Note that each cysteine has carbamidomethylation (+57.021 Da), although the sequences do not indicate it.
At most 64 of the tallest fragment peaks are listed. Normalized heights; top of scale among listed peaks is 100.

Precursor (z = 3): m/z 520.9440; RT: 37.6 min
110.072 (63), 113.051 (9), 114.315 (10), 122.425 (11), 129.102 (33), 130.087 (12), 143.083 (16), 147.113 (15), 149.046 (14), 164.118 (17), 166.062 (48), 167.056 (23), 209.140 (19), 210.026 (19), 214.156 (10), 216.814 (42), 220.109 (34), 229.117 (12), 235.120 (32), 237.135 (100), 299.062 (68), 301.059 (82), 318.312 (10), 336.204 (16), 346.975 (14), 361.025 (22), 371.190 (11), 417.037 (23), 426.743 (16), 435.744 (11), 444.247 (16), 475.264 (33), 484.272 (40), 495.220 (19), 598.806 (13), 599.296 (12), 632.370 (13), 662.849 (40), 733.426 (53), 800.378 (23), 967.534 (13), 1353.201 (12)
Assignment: VHVEEPHTETVRK
Est. probability: 99%
Bonds covered: 7 of 12
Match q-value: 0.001
Source protein: Alpha-2-macroglobulin (A2M, P01023)
Location: 721-733
Species: Homo sapiens
Cleavage: one end was not made by the enzyme
Order not fixed by the main ion series: V1-H2, E9-R12
What each peak is: 147.11 -> y1, 632.37 -> y5, 733.43 -> y6, 435.74 -> y7^2+, 967.53 -> y8, 484.27 -> y8^2+, 662.85 -> y11^2+, 237.14 -> b2, 336.20 -> b3, 129.10 -> y1-18, 130.09 -> y1-17, 426.74 -> y7-18^2+, 475.26 -> y8-18^2+, 209.14 -> a2, 229.12 -> internal-VE, 235.12 -> internal-PH, 495.22 -> internal-HVEE, 110.07 -> immonium H

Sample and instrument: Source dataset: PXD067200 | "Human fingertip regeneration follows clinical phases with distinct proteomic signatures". The analysed material came from Homo sapiens. Recorded for this sample: material: wound fluid; clinical group: fingertip amputation wound; treatment: silicone finger cap. Cleavage enzyme: trypsin. MS instrument: Q Exactive HF.